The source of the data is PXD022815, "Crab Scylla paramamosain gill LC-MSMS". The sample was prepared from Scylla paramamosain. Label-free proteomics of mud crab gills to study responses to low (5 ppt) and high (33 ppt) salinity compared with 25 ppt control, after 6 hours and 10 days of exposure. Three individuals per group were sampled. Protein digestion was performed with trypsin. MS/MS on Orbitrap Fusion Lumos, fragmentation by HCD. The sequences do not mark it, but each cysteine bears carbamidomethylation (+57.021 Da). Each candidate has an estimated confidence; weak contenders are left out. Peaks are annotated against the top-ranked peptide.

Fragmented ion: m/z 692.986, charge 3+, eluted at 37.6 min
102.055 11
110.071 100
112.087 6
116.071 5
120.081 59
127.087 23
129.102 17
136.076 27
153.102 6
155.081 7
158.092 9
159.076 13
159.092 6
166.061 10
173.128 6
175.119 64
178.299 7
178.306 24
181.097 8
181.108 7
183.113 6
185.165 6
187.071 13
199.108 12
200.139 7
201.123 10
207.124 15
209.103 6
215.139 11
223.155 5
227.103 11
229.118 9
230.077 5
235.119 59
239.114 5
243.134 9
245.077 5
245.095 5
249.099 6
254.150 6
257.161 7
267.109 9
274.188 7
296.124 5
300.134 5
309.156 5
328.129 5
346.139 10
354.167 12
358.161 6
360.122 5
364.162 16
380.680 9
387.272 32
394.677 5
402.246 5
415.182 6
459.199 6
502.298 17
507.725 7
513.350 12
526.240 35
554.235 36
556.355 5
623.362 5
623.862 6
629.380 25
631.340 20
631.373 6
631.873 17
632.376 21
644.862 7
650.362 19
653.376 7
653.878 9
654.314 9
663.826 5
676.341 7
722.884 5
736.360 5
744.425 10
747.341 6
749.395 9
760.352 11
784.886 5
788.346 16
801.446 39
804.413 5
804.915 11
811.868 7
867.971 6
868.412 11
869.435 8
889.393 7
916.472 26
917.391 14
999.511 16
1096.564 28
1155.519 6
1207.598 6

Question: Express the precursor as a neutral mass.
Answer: 2075.936 Da, where the mass equals 3 times (m/z − 1.00728).

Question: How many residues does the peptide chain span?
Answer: 18 amino acid residues.

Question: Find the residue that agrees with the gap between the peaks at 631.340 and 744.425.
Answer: The distance between the peaks is 113.085, which fits the residue mass of leucine or isoleucine (L/I), 113.084.

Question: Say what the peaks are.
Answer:
y1	175.119
y2	274.188
y3	387.272
y4	502.298
y5	631.340
y6	744.425
y7	801.446
y8	916.472
b3	346.139
b5	554.235
b7	788.346
b7^2	394.677
b8	917.391
b8^2	459.199
b9^2	507.725
y1-NH3	158.092
y2-NH3	257.161
y9-CH4SO	999.511
y10-CH4SO	1096.564
b3-H2O	328.129
a5	526.240
a7	760.352
a8	889.393
internal-LED	358.161
internal-PM[Oxidation]D	360.122
internal-PHE	364.162
internal-DGLE	415.182
imm(E)	102.055
imm(H)	110.071
imm(R-NH3)	112.087
imm(F)	120.081

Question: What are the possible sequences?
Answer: [Gln->pyro-Glu]-QSFAHPHEPM[Oxidation]DGLEDIVR
How sure: very strong, 99%

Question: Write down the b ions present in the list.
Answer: b3, b5, b7, b8 and b9.